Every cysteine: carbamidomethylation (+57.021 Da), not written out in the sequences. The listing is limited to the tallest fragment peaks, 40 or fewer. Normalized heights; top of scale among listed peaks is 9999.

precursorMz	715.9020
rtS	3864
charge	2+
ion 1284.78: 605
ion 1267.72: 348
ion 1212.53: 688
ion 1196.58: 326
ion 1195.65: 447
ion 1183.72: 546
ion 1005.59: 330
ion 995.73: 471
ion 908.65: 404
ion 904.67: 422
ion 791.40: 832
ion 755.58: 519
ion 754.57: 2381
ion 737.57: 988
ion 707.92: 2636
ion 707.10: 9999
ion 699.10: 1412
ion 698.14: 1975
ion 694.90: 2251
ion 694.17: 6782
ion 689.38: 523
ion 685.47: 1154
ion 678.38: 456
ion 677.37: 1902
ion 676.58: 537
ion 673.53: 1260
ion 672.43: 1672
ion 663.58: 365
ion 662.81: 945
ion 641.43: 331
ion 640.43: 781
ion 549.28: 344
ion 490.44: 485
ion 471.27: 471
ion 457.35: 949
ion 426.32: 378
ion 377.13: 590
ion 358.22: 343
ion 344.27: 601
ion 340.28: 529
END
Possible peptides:
1) [Carbamyl]-RILTINPGSTSTK (0.75)
Assignments: 426.32 b3 | 640.43 b5 | 641.43 b5 iso1 | 677.37 y7 | 678.38 y7 iso1 | 707.10 p-H2O 2+ | 737.57 b6-NH3 | 754.57 b6 | 755.58 b6 iso1 | 791.40 y8 | 904.67 y9 | 908.65 b8 | 995.73 b9 | 1005.59 y10 | 1183.72 b11 | 1267.72 b12-NH3 | 1284.78 b12

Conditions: The origin of the sample is Bacillus subtilis subsp. subtilis str. 168. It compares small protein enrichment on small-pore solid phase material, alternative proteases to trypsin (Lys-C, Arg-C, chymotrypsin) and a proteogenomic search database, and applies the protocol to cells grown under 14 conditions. Sample details: strain: 168 trp+; material: cells; extract: Lys-C digest; method: LTQ Orbitrap Elite, CID. The proteins underwent trypsin digestion. Spectra were acquired by CID fragmentation. Fragment m/z values are accurate only to about 0.5.